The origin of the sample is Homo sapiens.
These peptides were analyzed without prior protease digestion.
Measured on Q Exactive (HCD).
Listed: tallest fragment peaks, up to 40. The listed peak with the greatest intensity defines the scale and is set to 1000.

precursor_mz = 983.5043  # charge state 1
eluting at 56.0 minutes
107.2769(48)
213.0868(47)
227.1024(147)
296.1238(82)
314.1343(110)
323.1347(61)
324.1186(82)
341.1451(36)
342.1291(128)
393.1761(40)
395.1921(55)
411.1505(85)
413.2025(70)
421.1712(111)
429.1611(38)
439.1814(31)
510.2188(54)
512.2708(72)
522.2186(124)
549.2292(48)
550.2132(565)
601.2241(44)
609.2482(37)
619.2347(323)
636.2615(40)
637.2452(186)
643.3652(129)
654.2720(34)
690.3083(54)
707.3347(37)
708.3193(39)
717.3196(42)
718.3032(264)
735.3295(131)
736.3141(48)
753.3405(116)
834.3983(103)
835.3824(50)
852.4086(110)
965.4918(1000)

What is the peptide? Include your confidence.
QPDPESVVL, 0.99

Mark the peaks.
mz,ion
213.0868,int. PD
227.1024,int. PE
296.1238,int. PES-H2O
314.1343,int. PES
324.1186,int. DPE-H2O
341.1451,b3
342.1291,int. DPE
413.2025,int. PESV
421.1712,b4-NH3
429.1611,int. DPES
439.1814,int. PDPE
512.2708,int. PESVV
549.2292,b5-H2O
550.2132,b5-NH3
636.2615,b6-H2O
637.2452,b6-NH3
643.3652,y6
654.2720,b6
735.3295,b7-H2O
736.3141,b7-NH3
753.3405,b7
834.3983,b8-H2O
835.3824,b8-NH3
852.4086,b8
965.4918,parent-H2O

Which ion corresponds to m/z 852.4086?
m/z: 852.4086 | Ion: b8 | Description: the first 8 residues (QPDPESVV), charge 1+